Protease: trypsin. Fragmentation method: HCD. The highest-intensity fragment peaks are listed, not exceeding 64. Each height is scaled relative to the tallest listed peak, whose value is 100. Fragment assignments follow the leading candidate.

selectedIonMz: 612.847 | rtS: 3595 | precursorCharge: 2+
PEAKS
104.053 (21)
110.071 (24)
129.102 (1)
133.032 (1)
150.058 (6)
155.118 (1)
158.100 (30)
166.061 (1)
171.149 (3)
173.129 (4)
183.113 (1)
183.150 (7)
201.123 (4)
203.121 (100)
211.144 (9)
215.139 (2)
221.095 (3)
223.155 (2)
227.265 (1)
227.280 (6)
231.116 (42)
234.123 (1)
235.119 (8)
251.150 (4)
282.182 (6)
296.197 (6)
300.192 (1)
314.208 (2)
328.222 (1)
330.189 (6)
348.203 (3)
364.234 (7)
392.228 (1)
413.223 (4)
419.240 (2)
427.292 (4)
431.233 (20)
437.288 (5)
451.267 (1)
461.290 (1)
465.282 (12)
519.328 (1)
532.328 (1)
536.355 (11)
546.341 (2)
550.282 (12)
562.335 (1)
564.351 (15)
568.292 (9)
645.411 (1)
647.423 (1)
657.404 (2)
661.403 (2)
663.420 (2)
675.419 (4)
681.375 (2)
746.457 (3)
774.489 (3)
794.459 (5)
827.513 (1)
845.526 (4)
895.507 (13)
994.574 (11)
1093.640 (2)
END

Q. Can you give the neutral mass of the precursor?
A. 1223.679 Da, which is the difference m/z − 1.00728 multiplied by 2.

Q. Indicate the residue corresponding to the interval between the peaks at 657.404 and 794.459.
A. Gap: 137.055 | Match: histidine (H) | Residue mass: 137.059

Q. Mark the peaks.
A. 150.058 is y1 +M, 221.095 is y2 +A, 568.292 is y5 +HPI, 681.375 is y6 +I, 895.507 is y8 +TL, 994.574 is y9 +V, 1093.640 is y10 +V, 231.116 is b2 +MV, 431.233 is b4 +VT, 657.404 is b6 +LI, 794.459 is b7 +H, 413.223 is b4-H2O, 203.121 is a2, 173.129 is internal-VT-CO, 183.113 is internal-VT-H2O, 183.150 is internal-PI-CO, 201.123 is internal-VT, 211.144 is internal-PI, 215.139 is internal-TL, 223.155 is internal-IH-CO, 235.119 is internal-HP, 251.150 is internal-IH, 282.182 is internal-PIA, 296.197 is internal-VTL-H2O, 300.192 is internal-VVT, 314.208 is internal-VTL, 328.222 is internal-TLI, 348.203 is internal-IHP, 364.234 is internal-LIH, 419.240 is internal-HPIA, 427.292 is internal-VTLI, 461.290 is internal-LIHP, 465.282 is internal-TLIH, 104.053 is immonium M, 110.071 is immonium H

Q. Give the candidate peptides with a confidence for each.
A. MVVTLIHPIAM, 99%

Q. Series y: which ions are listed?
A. y1, y2, y5, y6, y8, y9 and y10.

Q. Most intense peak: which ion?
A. The ion a2 gives the peak at m/z 203.121; it corresponds to the first 2 residues (MV), charge 1+, minus CO.